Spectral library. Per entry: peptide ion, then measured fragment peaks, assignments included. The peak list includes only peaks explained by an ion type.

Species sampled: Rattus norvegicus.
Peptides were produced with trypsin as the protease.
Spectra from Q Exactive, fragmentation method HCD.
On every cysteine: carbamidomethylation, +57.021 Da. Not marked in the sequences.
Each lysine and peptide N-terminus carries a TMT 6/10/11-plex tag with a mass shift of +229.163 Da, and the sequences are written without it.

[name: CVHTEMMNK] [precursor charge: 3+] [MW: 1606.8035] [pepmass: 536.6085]
   ProductMz         Int.   assignment
     104.053           81       imm. M
     110.071          754       imm. H
     230.169         1000   intact tag
     231.097          142      int. TE
     313.667          865         b3++
     355.186          900     b4-H2O++
     364.190          489         b4++
     376.274          434          y1+
     390.201          539          b1+
     419.707          571     b5-H2O++
     428.712          538         b5++
     461.272          317          a2+
     489.267          804          b2+
     490.320          577          y2+
     621.356          730          y3+
     626.327          303          b3+
     752.398          479          y4+
     881.437          217          y5+
Chance of being right: 99%

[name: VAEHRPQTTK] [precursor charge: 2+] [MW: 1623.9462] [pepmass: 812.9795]
   ProductMz         Int.   assignment
     110.071           41       imm. H
     230.170         1000   intact tag
     301.244          175          a1+
     329.239          282          b1+
     376.275          154          y1+
     400.274          144          b2+
     477.325           82          y2+
     501.322           83          a3+
     529.317          352          b3+
     548.825          185         y7++
     549.325          223 y7++ isotope
     578.370           74          y3+
     648.363           41      b4-H2O+
     706.429           39          y4+
     803.481          513          y5+
     805.451          204      b5-NH3+
     822.482          102          b5+
    1096.639           84          y7+
    1097.641          109  y7+ isotope
    1296.721           40          y9+
Chance of being right: 99%